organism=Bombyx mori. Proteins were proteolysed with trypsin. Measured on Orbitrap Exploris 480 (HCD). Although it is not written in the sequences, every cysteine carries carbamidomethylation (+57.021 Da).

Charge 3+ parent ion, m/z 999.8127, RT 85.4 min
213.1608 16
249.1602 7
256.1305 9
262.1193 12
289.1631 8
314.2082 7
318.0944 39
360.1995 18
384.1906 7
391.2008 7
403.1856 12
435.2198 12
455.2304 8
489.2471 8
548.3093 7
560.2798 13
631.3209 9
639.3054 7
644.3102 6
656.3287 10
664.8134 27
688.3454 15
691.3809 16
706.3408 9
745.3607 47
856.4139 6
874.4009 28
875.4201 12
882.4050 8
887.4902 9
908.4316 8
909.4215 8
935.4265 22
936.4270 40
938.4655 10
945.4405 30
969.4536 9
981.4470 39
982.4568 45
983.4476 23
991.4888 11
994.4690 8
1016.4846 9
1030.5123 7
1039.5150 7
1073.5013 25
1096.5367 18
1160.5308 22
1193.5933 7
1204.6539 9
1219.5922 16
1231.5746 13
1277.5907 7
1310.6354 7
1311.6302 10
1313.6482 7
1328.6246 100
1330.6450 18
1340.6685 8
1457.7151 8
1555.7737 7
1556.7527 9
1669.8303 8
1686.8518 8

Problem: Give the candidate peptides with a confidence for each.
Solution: LVTSDGTYATQSAFNLPASGAAEGGAAEGGAR
ID confidence: 99%

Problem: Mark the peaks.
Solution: b2 (213.16); PAS internal (256.13); FN internal (262.12); b3 (314.21); y4 (360.20); PASGA internal (384.19); VTSD internal (403.19); PASGAA internal (455.23); y5 (489.25); y6 (560.28); y7 (631.32); b7-H2O (656.33); y16²⁺ (664.81); y8 (688.35); y9 (745.36); y10 (874.40); b9 (908.43); y11 (945.44); b10-H2O (991.49); y12 (1016.48); y13 (1073.50); y14 (1160.53); y15 (1231.57); b13-H2O (1277.59); y16 (1328.62); y18 (1555.77); b15 (1556.75); b16 (1669.83)

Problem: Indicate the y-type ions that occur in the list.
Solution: y4, y5, y6, y7, y8, y9, y10, y11, y12, y13, y14, y15, y16 and y18.

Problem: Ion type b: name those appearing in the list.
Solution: b2, b3, b9, b15 and b16.